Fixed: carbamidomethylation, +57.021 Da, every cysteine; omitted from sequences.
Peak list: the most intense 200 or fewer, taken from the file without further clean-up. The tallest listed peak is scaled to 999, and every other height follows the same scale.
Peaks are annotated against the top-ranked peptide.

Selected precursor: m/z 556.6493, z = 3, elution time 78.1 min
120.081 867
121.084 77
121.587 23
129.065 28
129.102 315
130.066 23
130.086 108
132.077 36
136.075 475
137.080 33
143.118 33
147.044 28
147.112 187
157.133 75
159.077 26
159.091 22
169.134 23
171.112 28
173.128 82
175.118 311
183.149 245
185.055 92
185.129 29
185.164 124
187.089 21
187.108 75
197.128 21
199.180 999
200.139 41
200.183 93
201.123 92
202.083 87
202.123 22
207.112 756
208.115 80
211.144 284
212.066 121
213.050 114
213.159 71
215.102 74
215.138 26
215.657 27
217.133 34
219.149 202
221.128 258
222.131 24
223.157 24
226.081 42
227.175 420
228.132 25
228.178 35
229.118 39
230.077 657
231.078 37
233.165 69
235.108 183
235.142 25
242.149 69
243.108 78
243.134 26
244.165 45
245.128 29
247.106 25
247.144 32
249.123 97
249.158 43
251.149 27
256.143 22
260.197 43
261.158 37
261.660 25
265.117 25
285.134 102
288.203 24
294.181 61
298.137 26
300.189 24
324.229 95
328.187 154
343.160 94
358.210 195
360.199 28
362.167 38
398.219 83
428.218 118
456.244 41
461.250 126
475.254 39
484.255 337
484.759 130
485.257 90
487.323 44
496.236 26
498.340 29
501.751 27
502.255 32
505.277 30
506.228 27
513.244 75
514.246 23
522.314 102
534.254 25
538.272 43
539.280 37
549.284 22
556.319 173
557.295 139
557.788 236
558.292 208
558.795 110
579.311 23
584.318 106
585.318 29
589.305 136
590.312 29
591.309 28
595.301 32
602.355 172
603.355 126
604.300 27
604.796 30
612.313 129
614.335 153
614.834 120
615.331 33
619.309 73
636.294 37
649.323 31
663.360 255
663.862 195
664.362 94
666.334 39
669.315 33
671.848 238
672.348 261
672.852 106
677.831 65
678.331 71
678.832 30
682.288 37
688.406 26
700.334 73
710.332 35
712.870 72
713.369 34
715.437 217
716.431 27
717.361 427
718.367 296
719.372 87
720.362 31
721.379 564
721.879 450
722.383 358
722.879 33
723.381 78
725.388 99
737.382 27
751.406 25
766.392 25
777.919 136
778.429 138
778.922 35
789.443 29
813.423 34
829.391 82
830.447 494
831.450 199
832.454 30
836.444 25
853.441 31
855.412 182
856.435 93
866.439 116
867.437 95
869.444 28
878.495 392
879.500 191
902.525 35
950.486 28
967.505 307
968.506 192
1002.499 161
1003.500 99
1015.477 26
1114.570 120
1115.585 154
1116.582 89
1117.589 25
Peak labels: 199.180 a2; 120.081 F immonium; 721.379 y12++; 830.447 y7; 721.879 y12++ 13C; 717.361 y6; 227.175 b2; 722.383 y12++ 13C2; 484.255 y8++; 175.118 y1; 967.505 y8; 718.367 y6 13C; 672.348 y11++ 13C; 671.848 y11++; 831.450 y7 13C; 968.506 y8 13C; 328.187 LVD internal; 614.335 y10++; 589.305 y5; 777.919 y13++; 484.759 y8++ 13C; 461.250 y4; 1114.570 y9; 614.834 y10++ 13C; 672.852 y11++ 13C2; 200.183 a2 13C; 485.257 y8++ 13C2; 719.372 y6 13C2; 398.219 IFH internal; 121.084 F immonium 13C; 513.244 DIFH internal; 700.334 y6-NH3; 712.870 y12-NH3++; 475.254 y8-H2O++; 228.178 b2 13C; 713.369 y12-NH3++ 13C; 813.423 y7-NH3; 722.879 y12++ 13C3; 615.331 y10++ 13C2; 832.454 y7 13C2; 590.312 y5 13C; 360.199 y3; 950.486 y8-NH3; 514.246 DIFH internal 13C; 549.284 y9-NH3++
Interpretation: LLVDIFHLQQTQGR
ID confidence: 0.90
Mods: none
Share of listed intensity explained: 42%
Observed mass: 1666.926 Da
Stretches of unproven order: Q12-G13

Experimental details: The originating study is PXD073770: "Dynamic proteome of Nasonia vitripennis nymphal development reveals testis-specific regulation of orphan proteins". Species sampled: Nasonia vitripennis. Proteins were cut into peptides with trypsin. Tandem mass spectra were obtained on Q Exactive HF.